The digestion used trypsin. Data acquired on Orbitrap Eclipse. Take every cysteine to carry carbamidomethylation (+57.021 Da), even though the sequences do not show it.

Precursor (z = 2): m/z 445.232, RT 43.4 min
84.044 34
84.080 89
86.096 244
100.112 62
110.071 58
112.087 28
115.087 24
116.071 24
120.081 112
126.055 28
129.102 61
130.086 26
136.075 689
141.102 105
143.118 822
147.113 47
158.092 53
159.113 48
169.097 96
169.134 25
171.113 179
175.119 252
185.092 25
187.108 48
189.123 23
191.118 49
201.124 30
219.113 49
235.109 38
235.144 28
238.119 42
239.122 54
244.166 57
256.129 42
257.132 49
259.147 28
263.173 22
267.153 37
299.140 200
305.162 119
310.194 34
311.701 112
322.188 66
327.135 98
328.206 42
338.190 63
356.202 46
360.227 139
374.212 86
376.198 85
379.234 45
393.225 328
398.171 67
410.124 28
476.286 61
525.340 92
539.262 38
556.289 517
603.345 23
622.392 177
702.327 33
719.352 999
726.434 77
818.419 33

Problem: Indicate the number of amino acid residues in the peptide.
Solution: A total of 7 residues.

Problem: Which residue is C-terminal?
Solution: Arginine, symbol R.

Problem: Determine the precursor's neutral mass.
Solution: 888.449 Da, i.e. (m/z − 1.00728) × 2.

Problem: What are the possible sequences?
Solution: AVYYAFR
Match confidence: 0.99
Close rivals: none

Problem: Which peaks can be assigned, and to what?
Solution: 112.09 immonium R-NH3, 120.08 immonium F, 136.08 immonium Y, 143.12 a2, 158.09 y1-NH3, 171.11 b2, 175.12 y1, 191.12 internal AF-CO, 219.11 internal AF, 235.11 internal YA, 299.14 internal YY-CO, 305.16 y2-NH3, 322.19 y2, 327.14 internal YY, 376.20 y3-NH3, 393.23 y3, 398.17 internal YYA, 539.26 y4-NH3, 556.29 y4, 702.33 y5-NH3, 719.35 y5, 818.42 y6

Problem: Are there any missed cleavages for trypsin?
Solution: The peptide contains none.

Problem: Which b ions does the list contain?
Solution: b2.

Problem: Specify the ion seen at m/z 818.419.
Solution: The ion at m/z 818.419 is y6, corresponding to the last 6 residues (VYYAFR), charge 1+.